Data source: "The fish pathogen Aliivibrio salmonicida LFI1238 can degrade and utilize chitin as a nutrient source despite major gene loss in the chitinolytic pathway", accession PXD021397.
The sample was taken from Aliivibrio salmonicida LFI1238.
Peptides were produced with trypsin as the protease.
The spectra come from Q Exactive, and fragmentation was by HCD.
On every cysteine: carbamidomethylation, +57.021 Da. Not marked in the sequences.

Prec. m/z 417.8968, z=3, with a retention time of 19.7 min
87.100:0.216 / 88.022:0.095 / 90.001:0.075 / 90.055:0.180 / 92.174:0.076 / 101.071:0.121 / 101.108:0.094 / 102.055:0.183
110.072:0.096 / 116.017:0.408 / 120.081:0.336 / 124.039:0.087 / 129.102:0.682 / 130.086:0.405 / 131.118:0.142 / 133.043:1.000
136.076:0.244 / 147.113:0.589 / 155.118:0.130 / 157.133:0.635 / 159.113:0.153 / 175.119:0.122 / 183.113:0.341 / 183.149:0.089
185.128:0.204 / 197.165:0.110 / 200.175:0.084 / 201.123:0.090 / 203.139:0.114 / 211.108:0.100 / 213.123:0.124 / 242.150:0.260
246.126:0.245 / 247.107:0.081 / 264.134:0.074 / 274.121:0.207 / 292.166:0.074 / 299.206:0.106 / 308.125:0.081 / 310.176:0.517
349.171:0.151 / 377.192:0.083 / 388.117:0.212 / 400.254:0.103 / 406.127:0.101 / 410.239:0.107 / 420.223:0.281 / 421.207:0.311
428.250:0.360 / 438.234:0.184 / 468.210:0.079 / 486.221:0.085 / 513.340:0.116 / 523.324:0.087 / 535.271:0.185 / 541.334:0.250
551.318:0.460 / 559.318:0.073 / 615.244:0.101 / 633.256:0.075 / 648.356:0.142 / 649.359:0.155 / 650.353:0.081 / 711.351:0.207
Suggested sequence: KVAELCIQYK
Confidence in the match: almost certain, 99%
Molecular formula: C56H94N14O16S; Calculated monoisotopic mass: 1250.6693 Da; Precursor mass error: -0.6 ppm; Matched intensity: 51%; Bonds covered: 7 of 9; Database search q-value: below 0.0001; Protein's organism: Aliivibrio salmonicida
Peak assignments:
ion	m/z
y1	147.113
y2	310.176
y3	438.234
y4	551.318
y5	711.351
b3	299.206
b4	428.250
b5	541.334
y1-H2O	129.102
y1-NH3	130.086
y2-H2O	292.166
y3-H2O	420.223
y3-NH3	421.207
y3-NH3^2+	211.108
b4-H2O	410.239
b5-H2O	523.324
a1	101.108
a2	200.175
a4	400.254
a5	513.340
immonium Q	101.071
immonium E	102.055
immonium C(cam)	133.043
immonium Y	136.076